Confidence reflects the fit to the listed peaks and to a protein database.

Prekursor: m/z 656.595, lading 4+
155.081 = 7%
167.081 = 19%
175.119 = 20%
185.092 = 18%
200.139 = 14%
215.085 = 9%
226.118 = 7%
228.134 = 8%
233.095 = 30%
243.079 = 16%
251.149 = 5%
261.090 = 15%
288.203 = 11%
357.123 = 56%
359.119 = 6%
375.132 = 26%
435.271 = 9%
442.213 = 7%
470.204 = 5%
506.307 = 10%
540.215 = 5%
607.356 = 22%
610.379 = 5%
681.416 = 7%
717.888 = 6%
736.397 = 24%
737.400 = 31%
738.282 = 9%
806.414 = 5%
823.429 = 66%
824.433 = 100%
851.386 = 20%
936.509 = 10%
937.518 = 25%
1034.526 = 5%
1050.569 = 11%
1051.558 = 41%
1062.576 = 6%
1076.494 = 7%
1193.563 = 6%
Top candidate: AADHVEDLPGALSTLSDLHAH(cam)KLR
ID confidence: 0.25
Other contenders: AADHVEDLPGALSTLSDLHAHK(cam)LR - 0.15
The doubt is over which residue is modified.
Observed mass: 2622.351 Da
Fragment annotation (top candidate):
155.081 = 7% [?]
167.081 = 19% [?]
175.119 = 20% [y1]
185.092 = 18% [?]
200.139 = 14% [y3-NH3++]
215.085 = 9% [?]
226.118 = 7% [?]
228.134 = 8% [?]
233.095 = 30% [?]
243.079 = 16% [?]
251.149 = 5% [?]
261.090 = 15% [?]
288.203 = 11% [y2]
357.123 = 56% [?]
359.119 = 6% [?]
375.132 = 26% [?]
435.271 = 9% [?]
442.213 = 7% [?]
470.204 = 5% [?]
506.307 = 10% [?]
540.215 = 5% [?]
607.356 = 22% [?]
610.379 = 5% [y4]
681.416 = 7% [y5]
717.888 = 6% [y12++]
736.397 = 24% [?]
737.400 = 31% [?]
738.282 = 9% [?]
806.414 = 5% [?]
823.429 = 66% [?]
824.433 = 100% [?]
851.386 = 20% [b8]
936.509 = 10% [?]
937.518 = 25% [?]
1034.526 = 5% [?]
1050.569 = 11% [?]
1051.558 = 41% [?]
1062.576 = 6% [?]
1076.494 = 7% [b11]
1193.563 = 6% [?]

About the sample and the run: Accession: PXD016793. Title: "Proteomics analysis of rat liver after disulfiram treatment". Sample: Rattus norvegicus. The proteins had been digested by trypsin. Instrument = Q Exactive; fragmentation = HCD.